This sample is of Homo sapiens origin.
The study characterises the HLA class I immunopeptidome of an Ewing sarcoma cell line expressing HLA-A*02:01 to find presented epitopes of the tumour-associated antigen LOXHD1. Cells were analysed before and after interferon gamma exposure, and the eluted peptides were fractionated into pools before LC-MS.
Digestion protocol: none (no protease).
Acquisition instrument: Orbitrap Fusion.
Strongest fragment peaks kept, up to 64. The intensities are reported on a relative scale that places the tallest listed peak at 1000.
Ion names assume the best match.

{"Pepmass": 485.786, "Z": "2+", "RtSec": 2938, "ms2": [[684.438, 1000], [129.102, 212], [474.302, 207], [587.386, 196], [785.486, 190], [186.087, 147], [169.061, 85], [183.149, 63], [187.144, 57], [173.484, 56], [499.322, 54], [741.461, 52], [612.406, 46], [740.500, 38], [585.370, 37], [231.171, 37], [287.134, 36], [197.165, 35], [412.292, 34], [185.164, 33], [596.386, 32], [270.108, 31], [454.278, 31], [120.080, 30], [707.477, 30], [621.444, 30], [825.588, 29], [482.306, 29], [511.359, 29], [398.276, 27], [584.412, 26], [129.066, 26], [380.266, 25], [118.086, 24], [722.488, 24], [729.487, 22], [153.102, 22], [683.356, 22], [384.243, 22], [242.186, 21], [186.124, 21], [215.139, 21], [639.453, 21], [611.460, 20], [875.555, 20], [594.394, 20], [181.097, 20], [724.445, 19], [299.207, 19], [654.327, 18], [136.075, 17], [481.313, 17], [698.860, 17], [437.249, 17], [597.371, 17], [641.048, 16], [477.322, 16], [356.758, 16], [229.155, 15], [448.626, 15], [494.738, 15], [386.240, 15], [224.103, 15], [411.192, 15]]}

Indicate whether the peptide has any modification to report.
The answer is no.

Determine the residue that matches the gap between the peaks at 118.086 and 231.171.
The interval measures 113.085 and matches leucine or isoleucine (L/I), residue mass 113.084.

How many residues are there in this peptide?
A total of 9 residues.

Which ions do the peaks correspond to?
{"118.086": "y1 +V", "231.171": "y2 +L", "474.302": "y4 +SR", "587.386": "y5 +I", "684.438": "y6 +P", "785.486": "y7 +T", "186.087": "b2 +GQ", "287.134": "b3 +T", "384.243": "y7-H2O++", "169.061": "b2-NH3", "270.108": "b3-NH3", "454.278": "internal-PISR"}

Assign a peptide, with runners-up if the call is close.
GQTPISRLV
Estimated probability: 0.99

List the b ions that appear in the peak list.
b2 and b3.

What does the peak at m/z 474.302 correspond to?
The m/z 474.302 peak is y4, meaning the last 4 residues (SRLV), charge 1+.